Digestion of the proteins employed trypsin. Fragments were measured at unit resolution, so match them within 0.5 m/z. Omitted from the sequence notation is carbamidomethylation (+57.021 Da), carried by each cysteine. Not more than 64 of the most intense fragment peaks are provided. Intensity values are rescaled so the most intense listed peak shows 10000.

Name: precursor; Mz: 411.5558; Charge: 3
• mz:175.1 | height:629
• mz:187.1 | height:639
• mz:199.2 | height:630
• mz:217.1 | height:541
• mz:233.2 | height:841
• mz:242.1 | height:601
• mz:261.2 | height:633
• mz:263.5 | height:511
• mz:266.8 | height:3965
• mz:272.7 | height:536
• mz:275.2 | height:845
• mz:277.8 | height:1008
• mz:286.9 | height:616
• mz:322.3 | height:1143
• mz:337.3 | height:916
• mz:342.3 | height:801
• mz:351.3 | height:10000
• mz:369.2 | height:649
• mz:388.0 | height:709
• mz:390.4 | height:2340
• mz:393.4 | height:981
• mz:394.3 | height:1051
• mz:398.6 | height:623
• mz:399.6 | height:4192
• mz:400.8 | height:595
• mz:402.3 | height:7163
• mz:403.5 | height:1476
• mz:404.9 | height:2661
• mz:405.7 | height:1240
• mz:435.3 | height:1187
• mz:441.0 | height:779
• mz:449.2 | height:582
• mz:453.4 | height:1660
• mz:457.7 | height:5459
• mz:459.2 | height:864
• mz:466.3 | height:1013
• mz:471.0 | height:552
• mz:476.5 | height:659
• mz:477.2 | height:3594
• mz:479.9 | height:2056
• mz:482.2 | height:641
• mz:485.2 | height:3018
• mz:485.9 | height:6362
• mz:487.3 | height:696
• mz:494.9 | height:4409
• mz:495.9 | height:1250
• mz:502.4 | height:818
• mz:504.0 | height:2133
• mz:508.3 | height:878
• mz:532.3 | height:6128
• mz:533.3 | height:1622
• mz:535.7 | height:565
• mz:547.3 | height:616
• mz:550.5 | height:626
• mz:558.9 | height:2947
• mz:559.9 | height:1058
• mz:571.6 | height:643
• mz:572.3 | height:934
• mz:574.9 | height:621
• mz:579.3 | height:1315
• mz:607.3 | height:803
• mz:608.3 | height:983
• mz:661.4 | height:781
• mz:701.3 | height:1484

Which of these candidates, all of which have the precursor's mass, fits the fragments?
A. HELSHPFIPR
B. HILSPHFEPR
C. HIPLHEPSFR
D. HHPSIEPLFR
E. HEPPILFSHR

Candidate D.

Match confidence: high, 99%
Labelled peaks: [(175.1, "y1"), (322.3, "y2"), (435.3, "y3"), (532.3, "y4"), (661.4, "y5"), (388.0, "y6²⁺"), (479.9, "y8²⁺"), (275.2, "b2"), (459.2, "b4"), (572.3, "b5"), (286.9, "b5²⁺"), (701.3, "b6"), (351.3, "b6²⁺"), (399.6, "b7²⁺"), (277.8, "b5-H2O²⁺"), (342.3, "b6-H2O²⁺"), (266.8, "y4²⁺ or b7³⁺"), (533.3, "y4+i")]